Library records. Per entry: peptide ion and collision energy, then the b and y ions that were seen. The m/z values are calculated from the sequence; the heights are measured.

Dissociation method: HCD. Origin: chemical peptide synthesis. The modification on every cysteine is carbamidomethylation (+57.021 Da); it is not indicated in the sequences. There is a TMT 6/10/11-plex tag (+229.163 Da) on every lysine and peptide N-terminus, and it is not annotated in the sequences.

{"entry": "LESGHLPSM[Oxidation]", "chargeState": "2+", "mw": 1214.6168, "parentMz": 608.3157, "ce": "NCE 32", "mz_values": [753.409, 350.138, 866.493, 377.208, 616.350, 253.085, 166.053, 433.750, 463.222, 472.297, 559.329, 343.254, 482.277, 525.793], "intensity_values": [100, 88, 62, 36, 28, 24, 16, 11, 8, 6, 5, 3, 3, 3], "annotation": ["b5", "y3", "b6", "b5^2", "b4", "y2", "y1", "b6^2", "y4", "b2", "b3", "b1", "b7^2", "b8^2"]}

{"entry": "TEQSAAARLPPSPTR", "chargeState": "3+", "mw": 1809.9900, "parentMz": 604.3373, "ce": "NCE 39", "mz_values": [654.357, 522.785, 175.119, 719.896, 579.327, 557.304, 327.682, 767.441, 676.376, 746.388, 818.946, 460.251, 817.425, 675.351, 588.319, 740.897, 331.218, 612.346, 888.462, 373.219, 627.854, 279.156, 568.830, 462.275, 533.312, 497.793], "intensity_values": [100, 79, 75, 48, 31, 29, 25, 24, 23, 23, 22, 19, 17, 16, 13, 12, 11, 9, 9, 8, 7, 5, 5, 4, 4, 3], "annotation": ["y6", "b8^2", "y1", "b12^2", "b9^2", "y5", "y6^2", "y7", "y13^2", "b5", "b14^2", "y4", "b6", "b4", "b3", "y14^2", "b1", "y12^2", "b7", "y3", "b10^2", "y5^2", "y11^2", "y8^2", "y10^2", "y9^2"]}

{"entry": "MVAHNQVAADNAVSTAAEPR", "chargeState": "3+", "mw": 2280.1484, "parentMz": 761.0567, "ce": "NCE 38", "mz_values": [455.742, 391.713, 272.172, 531.316, 334.691, 505.276, 731.368, 540.795, 668.375, 1272.618, 460.279, 830.437, 1015.517, 1201.581, 633.827, 726.367, 782.418, 690.848, 1130.544, 361.211, 901.474, 175.119, 401.214, 576.313, 644.336, 543.289, 472.251, 910.477, 1371.686, 1009.545], "intensity_values": [100, 77, 45, 39, 35, 29, 19, 17, 16, 13, 12, 12, 11, 10, 8, 8, 8, 7, 7, 6, 6, 5, 5, 5, 5, 4, 3, 3, 3, 2], "annotation": ["b6^2", "b5^2", "y2", "b3", "b4^2", "b7^2", "y7", "b8^2", "b4", "y13", "b2", "y8", "y10", "y12", "b10^2", "b12^2", "b5", "b11^2", "y11", "b1", "y9", "y1", "y3", "b9^2", "y6", "y5", "y4", "b6", "y14", "b7"]}

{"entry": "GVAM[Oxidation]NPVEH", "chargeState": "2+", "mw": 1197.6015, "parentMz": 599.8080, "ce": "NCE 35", "mz_values": [156.077, 718.376, 285.119, 914.497, 481.241, 1043.539, 604.333, 457.297, 386.260], "intensity_values": [100, 68, 34, 27, 19, 18, 17, 16, 15], "annotation": ["y1", "b5", "y2", "b7", "y4", "b8", "b4", "b3", "b2"]}